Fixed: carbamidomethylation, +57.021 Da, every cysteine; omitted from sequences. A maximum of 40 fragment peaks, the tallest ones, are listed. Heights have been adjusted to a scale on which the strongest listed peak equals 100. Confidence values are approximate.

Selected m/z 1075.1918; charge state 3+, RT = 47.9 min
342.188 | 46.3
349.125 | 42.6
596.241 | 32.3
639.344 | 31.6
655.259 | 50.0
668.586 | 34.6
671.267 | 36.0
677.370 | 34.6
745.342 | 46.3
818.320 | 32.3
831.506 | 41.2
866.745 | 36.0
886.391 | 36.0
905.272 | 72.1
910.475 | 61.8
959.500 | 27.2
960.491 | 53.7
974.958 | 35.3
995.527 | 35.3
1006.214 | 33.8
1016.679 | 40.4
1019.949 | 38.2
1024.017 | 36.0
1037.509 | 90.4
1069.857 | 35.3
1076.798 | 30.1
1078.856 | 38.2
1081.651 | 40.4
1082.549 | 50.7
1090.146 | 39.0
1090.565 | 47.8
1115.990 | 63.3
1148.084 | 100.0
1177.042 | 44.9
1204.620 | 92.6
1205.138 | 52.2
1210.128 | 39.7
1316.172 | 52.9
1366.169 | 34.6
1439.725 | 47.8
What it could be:
- DTMFTGYLDPVQAKDYFAEAEKTSIVQR [0.60]
- something else [0.40]
Precursor neutral mass: 3222.554 Da
Fragment matches:
342.188 | 46.3 n/a
349.125 | 42.6 n/a
596.241 | 32.3 b(5)
639.344 | 31.6 n/a
655.259 | 50.0 n/a
668.586 | 34.6 n/a
671.267 | 36.0 n/a
677.370 | 34.6 n/a
745.342 | 46.3 n/a
818.320 | 32.3 n/a
831.506 | 41.2 y(7)
866.745 | 36.0 n/a
886.391 | 36.0 n/a
905.272 | 72.1 n/a
910.475 | 61.8 n/a
959.500 | 27.2 n/a
960.491 | 53.7 n/a
974.958 | 35.3 n/a
995.527 | 35.3 n/a
1006.214 | 33.8 n/a
1016.679 | 40.4 n/a
1019.949 | 38.2 n/a
1024.017 | 36.0 n/a
1037.509 | 90.4 n/a
1069.857 | 35.3 n/a
1076.798 | 30.1 n/a
1078.856 | 38.2 n/a
1081.651 | 40.4 n/a
1082.549 | 50.7 n/a
1090.146 | 39.0 n/a
1090.565 | 47.8 y(19)^2
1115.990 | 63.3 n/a
1148.084 | 100.0 y(20)^2
1177.042 | 44.9 n/a
1204.620 | 92.6 y(21)^2
1205.138 | 52.2 n/a
1210.128 | 39.7 n/a
1316.172 | 52.9 n/a
1366.169 | 34.6 n/a
1439.725 | 47.8 n/a

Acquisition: Derived from Mycobacterium phage Bxb1. Experimental condition: material: purified phage particles; extract: SDS lysate, S-trap tryptic digest. Cleaved with trypsin. MS/MS acquired on timsTOF Pro 2.